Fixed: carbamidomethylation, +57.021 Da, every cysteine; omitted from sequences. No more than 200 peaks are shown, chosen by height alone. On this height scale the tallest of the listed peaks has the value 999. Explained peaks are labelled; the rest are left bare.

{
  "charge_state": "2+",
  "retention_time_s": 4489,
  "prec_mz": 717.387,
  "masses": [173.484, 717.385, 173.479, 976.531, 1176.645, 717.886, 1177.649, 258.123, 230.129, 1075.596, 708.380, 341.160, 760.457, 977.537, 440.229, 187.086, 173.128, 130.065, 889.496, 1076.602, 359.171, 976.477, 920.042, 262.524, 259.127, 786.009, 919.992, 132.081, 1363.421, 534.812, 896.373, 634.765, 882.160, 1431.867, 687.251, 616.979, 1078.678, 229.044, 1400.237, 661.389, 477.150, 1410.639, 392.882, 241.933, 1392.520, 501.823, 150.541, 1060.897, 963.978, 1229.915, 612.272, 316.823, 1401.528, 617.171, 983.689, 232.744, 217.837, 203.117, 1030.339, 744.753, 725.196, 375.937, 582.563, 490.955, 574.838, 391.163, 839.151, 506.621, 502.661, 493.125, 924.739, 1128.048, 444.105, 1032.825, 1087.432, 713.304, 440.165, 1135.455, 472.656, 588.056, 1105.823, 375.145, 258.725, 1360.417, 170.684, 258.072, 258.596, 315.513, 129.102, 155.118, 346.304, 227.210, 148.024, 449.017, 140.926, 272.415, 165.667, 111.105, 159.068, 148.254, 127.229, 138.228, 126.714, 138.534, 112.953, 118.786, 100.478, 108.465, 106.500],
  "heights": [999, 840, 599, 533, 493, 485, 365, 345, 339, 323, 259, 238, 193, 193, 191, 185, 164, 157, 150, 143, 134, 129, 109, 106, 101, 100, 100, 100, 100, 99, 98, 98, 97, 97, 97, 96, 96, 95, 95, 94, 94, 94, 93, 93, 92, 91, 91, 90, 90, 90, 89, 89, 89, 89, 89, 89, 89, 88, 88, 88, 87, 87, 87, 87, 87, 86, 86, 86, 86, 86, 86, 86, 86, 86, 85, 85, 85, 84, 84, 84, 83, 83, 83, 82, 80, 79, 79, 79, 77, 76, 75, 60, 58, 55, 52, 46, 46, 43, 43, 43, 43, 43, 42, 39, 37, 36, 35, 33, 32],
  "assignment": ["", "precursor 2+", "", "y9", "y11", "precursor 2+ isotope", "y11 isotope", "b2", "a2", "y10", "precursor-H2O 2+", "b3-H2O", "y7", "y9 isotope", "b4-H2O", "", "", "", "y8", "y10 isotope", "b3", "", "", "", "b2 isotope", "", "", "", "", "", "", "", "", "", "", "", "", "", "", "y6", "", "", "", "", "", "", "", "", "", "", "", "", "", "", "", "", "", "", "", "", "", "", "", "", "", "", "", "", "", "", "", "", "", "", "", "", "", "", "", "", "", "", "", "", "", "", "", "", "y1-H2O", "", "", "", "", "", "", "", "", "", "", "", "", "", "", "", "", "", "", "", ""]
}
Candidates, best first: {"AWTVSEVAESVKK": 0.99}
Modified residues: none
Monoisotopic mass: 1432.7562 Da
Share of listed intensity explained: 38%
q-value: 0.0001
Protein: Uncharacterized protein (CHLRE_06g294950v5, A0A2K3DQI2)

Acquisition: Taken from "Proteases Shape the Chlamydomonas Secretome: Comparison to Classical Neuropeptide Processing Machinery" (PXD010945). The biological source of the sample is Chlamydomonas reinhardtii. The sample: material: soluble secretome of mating gametes; extract: SDS-PAGE gel slice, tryptic digest. Protease used: trypsin. MS instrument: Orbitrap Fusion | fragmentation: HCD.